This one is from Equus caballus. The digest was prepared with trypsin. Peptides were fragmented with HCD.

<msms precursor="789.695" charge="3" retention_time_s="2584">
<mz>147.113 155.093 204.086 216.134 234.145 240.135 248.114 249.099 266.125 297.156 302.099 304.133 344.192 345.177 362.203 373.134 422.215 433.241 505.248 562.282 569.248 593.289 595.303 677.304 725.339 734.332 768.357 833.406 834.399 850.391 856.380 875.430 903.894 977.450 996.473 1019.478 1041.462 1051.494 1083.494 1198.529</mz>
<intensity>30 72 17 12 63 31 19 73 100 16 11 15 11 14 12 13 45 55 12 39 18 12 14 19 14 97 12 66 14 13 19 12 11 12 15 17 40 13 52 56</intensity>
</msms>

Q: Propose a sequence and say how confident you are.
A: {"HQGVM(+15.99)VGMGQKDSYVGDEAQSK": 0.99}

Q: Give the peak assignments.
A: {"266.125": "b2", "734.332": "y7", "249.099": "b2-NH3", "833.406": "y8", "234.145": "y2", "1198.529": "y11", "433.241": "y4", "1083.494": "y10", "422.215": "b4", "1041.462": "b10", "562.282": "y5", "147.113": "y1", "248.114": "b2-H2O", "677.304": "y6", "856.380": "b8", "569.248": "b5", "1019.478": "y20-CH4SO^2", "996.473": "y9", "304.133": "internal GVM(+15.99)", "725.339": "b7", "345.177": "y3-NH3", "1051.494": "y20^2", "850.391": "y16^2", "373.134": "internal GDEA", "768.357": "precursor-CH4SO^3", "362.203": "y3", "216.134": "y2-H2O", "344.192": "y3-H2O", "302.099": "internal GDE"}

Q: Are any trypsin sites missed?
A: The number of missed sites is 1: after K11.

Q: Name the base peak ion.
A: m/z 266.125 is labelled b2, which refers to the first 2 residues (HQ), charge 1+.

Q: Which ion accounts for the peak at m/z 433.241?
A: m/z 433.241 corresponds to y4, i.e. the last 4 residues (AQSK), charge 1+.

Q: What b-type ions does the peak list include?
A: b2, b4, b5, b7, b8 and b10.